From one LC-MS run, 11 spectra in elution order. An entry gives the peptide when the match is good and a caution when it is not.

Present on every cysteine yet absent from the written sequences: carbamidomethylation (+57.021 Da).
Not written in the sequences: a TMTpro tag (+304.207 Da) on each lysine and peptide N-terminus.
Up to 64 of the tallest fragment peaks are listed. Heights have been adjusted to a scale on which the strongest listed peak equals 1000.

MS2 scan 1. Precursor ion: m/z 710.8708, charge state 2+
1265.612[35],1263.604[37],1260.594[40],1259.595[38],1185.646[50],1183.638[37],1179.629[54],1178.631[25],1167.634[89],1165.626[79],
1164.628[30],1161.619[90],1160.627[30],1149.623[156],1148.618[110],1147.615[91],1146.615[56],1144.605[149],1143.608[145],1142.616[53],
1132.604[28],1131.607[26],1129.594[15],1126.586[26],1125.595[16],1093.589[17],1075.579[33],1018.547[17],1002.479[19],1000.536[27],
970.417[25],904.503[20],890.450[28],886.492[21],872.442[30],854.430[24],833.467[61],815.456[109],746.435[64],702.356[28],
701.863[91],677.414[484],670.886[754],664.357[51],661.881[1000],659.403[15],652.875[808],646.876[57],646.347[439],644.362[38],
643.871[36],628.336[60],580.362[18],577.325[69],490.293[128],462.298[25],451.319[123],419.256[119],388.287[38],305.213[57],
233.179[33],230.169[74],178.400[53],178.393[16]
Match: NASS(ph)PEK
Chance of being right: 0.99
Assigned peaks: intact tag (305.213), b1 (419.256), y1 (451.319), a2 (462.298), b2 (490.293), b3 (577.325), y2 (580.362), b4-H3PO4 (646.347), y3-H2O (659.403), p-H3PO4++ (661.881), y3 (677.414), p-H2O++ (701.863), p-NH3++ (702.356), y4-H3PO4 (746.435), y5-H3PO4 (833.467), b6-H3PO4 (872.442), y6-H3PO4 (904.503), b6 (970.417), y6 (1002.479)

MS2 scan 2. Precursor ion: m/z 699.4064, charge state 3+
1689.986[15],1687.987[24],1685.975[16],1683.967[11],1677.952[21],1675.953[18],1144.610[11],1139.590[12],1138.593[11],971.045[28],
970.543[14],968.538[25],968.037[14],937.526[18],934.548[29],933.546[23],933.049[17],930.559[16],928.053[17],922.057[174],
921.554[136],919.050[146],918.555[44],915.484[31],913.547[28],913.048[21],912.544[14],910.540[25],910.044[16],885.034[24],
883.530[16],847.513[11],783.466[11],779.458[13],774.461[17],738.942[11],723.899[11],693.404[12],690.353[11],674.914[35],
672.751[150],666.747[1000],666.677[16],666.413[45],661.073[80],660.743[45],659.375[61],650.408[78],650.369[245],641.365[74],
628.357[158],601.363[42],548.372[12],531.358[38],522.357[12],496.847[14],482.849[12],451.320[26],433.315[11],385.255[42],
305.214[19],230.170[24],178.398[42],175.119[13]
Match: RKVS(ph)SAEGAAK
Chance of being right: 0.98
Assigned peaks: intact tag (305.214), y1 (451.320), b3++ (496.847), y2 (522.357), b4-H3PO4++ (531.358), b6-H2O++ (650.369), b6++ (659.375), p-H3PO4+++ (666.747), b7-H3PO4++ (674.914), p-H2O+++ (693.404), b7++ (723.899), b9-H3PO4++ (738.942), b10-H3PO4++ (774.461), y5 (779.458), y7 (937.526)

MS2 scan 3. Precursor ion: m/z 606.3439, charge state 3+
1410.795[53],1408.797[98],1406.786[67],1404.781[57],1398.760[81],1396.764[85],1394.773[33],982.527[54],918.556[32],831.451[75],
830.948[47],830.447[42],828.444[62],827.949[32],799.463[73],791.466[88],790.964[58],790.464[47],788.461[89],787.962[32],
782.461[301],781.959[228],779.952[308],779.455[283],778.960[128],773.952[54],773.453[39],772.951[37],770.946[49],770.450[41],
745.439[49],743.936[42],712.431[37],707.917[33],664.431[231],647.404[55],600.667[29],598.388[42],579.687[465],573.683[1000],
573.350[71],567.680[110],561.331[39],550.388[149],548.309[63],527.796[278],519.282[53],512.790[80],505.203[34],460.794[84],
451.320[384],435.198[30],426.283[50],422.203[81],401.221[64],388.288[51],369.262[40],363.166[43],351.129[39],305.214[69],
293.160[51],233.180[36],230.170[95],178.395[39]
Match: KNS(ph)SNFK
Chance of being right: 0.98
Assigned peaks: intact tag (305.214), b1++ (369.262), b2++ (426.283), y1 (451.320), b3-H3PO4++ (460.794), b5-H3PO4++ (561.331), p-H3PO4+++ (573.683), y2 (598.388), p-NH3+++ (600.667), y3 (712.431), y4 (799.463), y6-H3PO4 (982.527)

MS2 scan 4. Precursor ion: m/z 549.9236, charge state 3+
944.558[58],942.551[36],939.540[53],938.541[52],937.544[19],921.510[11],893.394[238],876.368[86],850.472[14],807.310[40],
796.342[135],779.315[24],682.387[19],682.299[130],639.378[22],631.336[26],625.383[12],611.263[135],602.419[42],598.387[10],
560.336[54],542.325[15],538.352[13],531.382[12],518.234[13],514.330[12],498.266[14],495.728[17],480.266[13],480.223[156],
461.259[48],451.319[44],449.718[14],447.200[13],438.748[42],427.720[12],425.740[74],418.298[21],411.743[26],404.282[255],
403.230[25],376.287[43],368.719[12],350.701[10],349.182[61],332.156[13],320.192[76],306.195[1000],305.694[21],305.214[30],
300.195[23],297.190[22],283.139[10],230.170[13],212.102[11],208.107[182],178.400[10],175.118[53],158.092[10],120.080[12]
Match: VSS(ph)PPNAMMSSR
Chance of being right: 0.80
Other candidates: VS(ph)SPPNAMMSSR, 0.20
Assigned peaks, taking the likeliest candidate: y1-NH3 (158.092), y1 (175.118), int. PN (212.102), int. PNA (283.139), intact tag (305.214), y3-NH3 (332.156), y3 (349.182), a1 (376.287), b1 (404.282), y8++ (447.200), y4 (480.223), y9++ (495.728), b3-H3PO4 (560.336), y5 (611.263), y6 (682.299), y7-NH3 (779.315), y7 (796.342), y8-NH3 (876.368), y8 (893.394)

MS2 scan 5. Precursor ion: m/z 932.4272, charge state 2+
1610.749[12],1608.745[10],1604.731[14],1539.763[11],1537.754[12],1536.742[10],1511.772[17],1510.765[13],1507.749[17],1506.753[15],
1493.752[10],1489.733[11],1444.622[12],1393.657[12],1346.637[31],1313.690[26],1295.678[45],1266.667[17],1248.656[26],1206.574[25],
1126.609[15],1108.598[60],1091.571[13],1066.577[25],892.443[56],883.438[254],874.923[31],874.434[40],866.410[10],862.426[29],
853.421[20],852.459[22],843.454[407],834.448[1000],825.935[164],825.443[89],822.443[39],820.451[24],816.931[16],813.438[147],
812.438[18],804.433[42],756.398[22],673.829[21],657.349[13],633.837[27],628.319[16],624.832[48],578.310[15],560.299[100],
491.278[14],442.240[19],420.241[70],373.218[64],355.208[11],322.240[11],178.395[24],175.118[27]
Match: DAS(ph)PINRWS(ph)PTR
Chance of being right: 0.95
Assigned peaks: y1 (175.118), y3-H2O (355.208), y3 (373.218), b1 (420.241), y4-H3PO4 (442.240), b2 (491.278), b3-H3PO4 (560.299), y5-H3PO4 (628.319), b4-H3PO4 (657.349), p-H3PO4++ (883.438), y9-H3PO4 (1108.598), y9 (1206.574), y11-H3PO4 (1346.637), b9-H3PO4 (1393.657), y11 (1444.622)

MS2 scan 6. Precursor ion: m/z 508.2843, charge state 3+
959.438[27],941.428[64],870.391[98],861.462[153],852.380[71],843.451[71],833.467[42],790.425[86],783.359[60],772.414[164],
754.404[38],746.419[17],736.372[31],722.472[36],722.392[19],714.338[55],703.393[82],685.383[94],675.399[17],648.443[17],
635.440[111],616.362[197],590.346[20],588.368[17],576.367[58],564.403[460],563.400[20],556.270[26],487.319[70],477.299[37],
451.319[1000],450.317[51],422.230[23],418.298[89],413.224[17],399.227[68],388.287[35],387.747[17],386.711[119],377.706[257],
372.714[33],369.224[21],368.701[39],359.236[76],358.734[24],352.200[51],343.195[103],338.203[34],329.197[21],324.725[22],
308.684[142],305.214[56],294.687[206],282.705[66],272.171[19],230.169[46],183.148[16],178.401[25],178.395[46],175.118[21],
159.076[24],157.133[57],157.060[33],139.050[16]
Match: LS(ph)ESSALK
Chance of being right: 0.99
Assigned peaks: int. SA (159.076), y2++ (282.705), intact tag (305.214), b1 (418.298), y1 (451.319), b2-H3PO4 (487.319), y2 (564.403), b3-H3PO4 (616.362), y3 (635.440), b4-H3PO4 (703.393), b3 (714.338), y4 (722.472), b4-H2O (783.359), b5-H3PO4 (790.425), b6-H3PO4 (861.462), b5-H2O (870.391), b6-H2O (941.428), b6 (959.438)

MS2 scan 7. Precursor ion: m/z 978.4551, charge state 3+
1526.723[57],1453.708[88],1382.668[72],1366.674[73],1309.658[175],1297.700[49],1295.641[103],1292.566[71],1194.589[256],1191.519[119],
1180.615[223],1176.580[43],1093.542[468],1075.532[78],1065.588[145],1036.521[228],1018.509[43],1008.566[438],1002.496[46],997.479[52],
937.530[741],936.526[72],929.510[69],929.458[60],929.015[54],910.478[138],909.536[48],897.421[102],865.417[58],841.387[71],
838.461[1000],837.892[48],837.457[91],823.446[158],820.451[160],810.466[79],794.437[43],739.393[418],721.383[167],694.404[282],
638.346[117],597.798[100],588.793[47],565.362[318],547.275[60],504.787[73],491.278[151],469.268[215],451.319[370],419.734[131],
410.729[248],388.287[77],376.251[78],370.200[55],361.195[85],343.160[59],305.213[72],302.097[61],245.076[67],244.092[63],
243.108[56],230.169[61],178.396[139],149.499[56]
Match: ADFTVVAGDEGSSTTGGS(ph)SEENK
Chance of being right: 0.95
Assigned peaks: int. EN (244.092), int. DE (245.076), int. GDE (302.097), intact tag (305.213), int. VAGD (343.160), b1 (376.251), y1 (451.319), b2 (491.278), y8-H3PO4++ (547.275), y2 (565.362), y9-H3PO4++ (597.798), b3 (638.346), y3 (694.404), b4-H2O (721.383), b4 (739.393), a5 (810.466), b5-H2O (820.451), y4 (823.446), b5 (838.461), a6 (909.536), y5 (910.478), b6 (937.530), b7 (1008.566), y7-H3PO4 (1036.521), b8 (1065.588), y8-H3PO4 (1093.542), b9 (1180.615), y8 (1191.519), y9-H3PO4 (1194.589), y9 (1292.566), y10-H3PO4 (1295.641), b10 (1309.658), b11 (1366.674), y11-H3PO4 (1382.668), b12 (1453.708), y13-H3PO4 (1526.723)

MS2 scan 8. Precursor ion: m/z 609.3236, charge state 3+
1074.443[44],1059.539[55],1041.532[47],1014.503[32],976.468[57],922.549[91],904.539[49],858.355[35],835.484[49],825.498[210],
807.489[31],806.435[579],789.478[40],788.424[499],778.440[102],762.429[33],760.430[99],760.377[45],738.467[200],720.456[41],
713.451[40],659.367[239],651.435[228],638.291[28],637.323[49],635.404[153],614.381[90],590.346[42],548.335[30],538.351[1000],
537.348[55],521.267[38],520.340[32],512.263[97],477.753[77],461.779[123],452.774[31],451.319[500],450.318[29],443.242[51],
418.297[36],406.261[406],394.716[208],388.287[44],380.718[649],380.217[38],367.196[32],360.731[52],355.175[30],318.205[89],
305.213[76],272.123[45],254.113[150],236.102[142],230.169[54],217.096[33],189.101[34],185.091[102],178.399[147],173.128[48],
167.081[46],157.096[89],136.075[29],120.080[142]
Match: TPSS(ph)FPSSLSK
Chance of being right: 0.98
Assigned peaks: imm(F) (120.080), int. PS-CO (157.096), int. PS-H2O (167.081), int. PS (185.091), int. PSS-H2O (254.113), int. PSS (272.123), intact tag (305.213), y4-H2O++ (360.731), b1 (406.261), y1 (451.319), y6-H2O++ (452.774), y6++ (461.779), y2-H2O (520.340), y2 (538.351), b3 (590.346), y3 (651.435), b4-H3PO4 (659.367), y4-H2O (720.456), y4 (738.467), b5-H3PO4 (806.435), y5-H2O (807.489), y5 (825.498), y6-H2O (904.539), y6 (922.549)

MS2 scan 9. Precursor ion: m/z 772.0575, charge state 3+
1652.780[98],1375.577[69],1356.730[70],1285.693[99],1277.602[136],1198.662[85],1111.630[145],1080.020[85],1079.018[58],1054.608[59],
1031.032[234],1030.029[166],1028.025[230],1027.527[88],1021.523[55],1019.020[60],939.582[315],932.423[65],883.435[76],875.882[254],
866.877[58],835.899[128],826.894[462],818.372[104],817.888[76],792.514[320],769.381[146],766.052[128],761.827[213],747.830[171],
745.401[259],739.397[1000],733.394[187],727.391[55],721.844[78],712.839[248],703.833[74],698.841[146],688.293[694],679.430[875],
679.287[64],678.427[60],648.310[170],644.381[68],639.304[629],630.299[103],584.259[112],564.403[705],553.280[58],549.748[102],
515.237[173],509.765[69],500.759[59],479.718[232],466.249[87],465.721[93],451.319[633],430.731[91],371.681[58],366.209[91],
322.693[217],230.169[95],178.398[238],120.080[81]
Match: RNS(ph)SEASSGDFLDLK
Chance of being right: 0.99
Assigned peaks: imm(F) (120.080), b3-H3PO4++ (322.693), b4-H3PO4++ (366.209), b3++ (371.681), b5-H3PO4++ (430.731), y1 (451.319), b6-H3PO4++ (466.249), b5++ (479.718), b7-H3PO4++ (509.765), b6++ (515.237), b7-H2O++ (549.748), b8-H3PO4++ (553.280), y2 (564.403), b10-H3PO4++ (639.304), b3-H3PO4 (644.381), b10-H2O++ (679.287), y3 (679.430), b10++ (688.293), b11-H3PO4++ (712.839), p-H3PO4+++ (739.397), b11++ (761.827), p-H2O+++ (766.052), b12-H3PO4++ (769.381), y4 (792.514), b12++ (818.372), b13-H3PO4++ (826.894), b13-H2O++ (866.877), b13++ (875.882), b14-H3PO4++ (883.435), b14++ (932.423), y5 (939.582), y6 (1054.608), y7 (1111.630), y8 (1198.662), b10-H3PO4 (1277.602), y9 (1285.693), y10 (1356.730), b10 (1375.577), b13-H3PO4 (1652.780)

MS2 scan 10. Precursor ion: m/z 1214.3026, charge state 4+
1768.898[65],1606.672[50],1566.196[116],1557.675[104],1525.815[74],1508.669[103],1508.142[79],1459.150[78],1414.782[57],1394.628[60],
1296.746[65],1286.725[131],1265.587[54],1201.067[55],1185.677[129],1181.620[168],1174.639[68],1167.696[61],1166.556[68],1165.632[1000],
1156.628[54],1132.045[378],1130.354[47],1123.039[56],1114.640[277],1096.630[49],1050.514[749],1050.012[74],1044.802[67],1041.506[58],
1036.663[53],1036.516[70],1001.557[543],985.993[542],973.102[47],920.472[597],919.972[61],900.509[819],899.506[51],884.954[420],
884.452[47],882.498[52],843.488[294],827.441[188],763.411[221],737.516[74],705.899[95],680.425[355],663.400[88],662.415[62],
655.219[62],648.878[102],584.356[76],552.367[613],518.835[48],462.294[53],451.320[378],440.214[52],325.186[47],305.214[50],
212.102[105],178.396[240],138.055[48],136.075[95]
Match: KGELMENDQDAMEYS(ph)S(ph)EEEEVDLQTALTGYQTK
Chance of being right: 0.90
Assigned peaks: imm(Y) (136.075), intact tag (305.214), y1 (451.320), b3++ (462.294), b4++ (518.835), y2 (552.367), b5++ (584.356), b6++ (648.878), y3-H2O (662.415), y3-NH3 (663.400), y3 (680.425), b7++ (705.899), b1 (737.516), b8++ (763.411), b9++ (827.441), y4 (843.488), y5-H2O (882.498), b10++ (884.954), y5 (900.509), b11++ (920.472), b12++ (985.993), y6 (1001.557), b4 (1036.663), b13-H2O++ (1041.506), b13++ (1050.514), y7-H2O (1096.630), y7 (1114.640), b14-H2O++ (1123.039), b14++ (1132.045), b15-H3PO4++ (1166.556), b5 (1167.696), y8 (1185.677), y9 (1286.725), b6 (1296.746), y10 (1414.782), y22-H3PO4++ (1459.150), y22++ (1508.142), b8 (1525.815), b21-H3PO4++ (1557.675), b21++ (1606.672), b10 (1768.898)

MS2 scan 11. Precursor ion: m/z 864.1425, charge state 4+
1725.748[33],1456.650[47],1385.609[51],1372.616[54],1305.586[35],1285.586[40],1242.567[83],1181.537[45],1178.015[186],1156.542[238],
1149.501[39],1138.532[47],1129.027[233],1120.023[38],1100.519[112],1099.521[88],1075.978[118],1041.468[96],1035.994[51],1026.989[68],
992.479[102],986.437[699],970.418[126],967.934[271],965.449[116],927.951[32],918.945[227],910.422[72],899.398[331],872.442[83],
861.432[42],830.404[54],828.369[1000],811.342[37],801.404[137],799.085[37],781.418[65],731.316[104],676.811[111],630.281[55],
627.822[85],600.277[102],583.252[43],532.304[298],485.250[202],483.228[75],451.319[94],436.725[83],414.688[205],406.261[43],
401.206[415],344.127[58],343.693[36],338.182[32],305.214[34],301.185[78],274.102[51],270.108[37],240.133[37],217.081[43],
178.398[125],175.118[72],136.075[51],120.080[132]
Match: TGS(ph)PGDAPERPPLCDFSEGLSAPMDFYR
Chance of being right: 0.98
Assigned peaks: imm(F) (120.080), imm(Y) (136.075), y1 (175.118), int. SE (217.081), int. PGD (270.108), int. SEG (274.102), intact tag (305.214), y2 (338.182), int. PMD (344.127), b1 (406.261), y6++ (414.688), y3 (485.250), b3-H3PO4 (532.304), y4-NH3 (583.252), y4 (600.277), b10-H3PO4++ (627.822), b3 (630.281), b10++ (676.811), y5 (731.316), b13-H3PO4++ (781.418), b6-H3PO4 (801.404), y6-NH3 (811.342), y6 (828.369), b13++ (830.404), b14-H3PO4++ (861.432), b7-H3PO4 (872.442), b14++ (910.422), b15-H3PO4++ (918.945), b15++ (967.934), b7 (970.418), y8 (986.437), b16-H3PO4++ (992.479), b17-H3PO4++ (1035.994), b16++ (1041.468), b17-H2O++ (1075.978), y9 (1099.521), b18-H3PO4++ (1100.519), b19-H3PO4++ (1129.027), y10-H2O (1138.532), b18++ (1149.501), y10 (1156.542), b19++ (1178.015), y21++ (1242.567), y11 (1285.586), y12 (1372.616)

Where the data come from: The origin of the sample is Homo sapiens. Experimental condition: extract: phosphopeptide enrichment (Fe-NTA). The peptides come from proteins digested with trypsin. MS/MS on Orbitrap Fusion Lumos, fragmentation by HCD.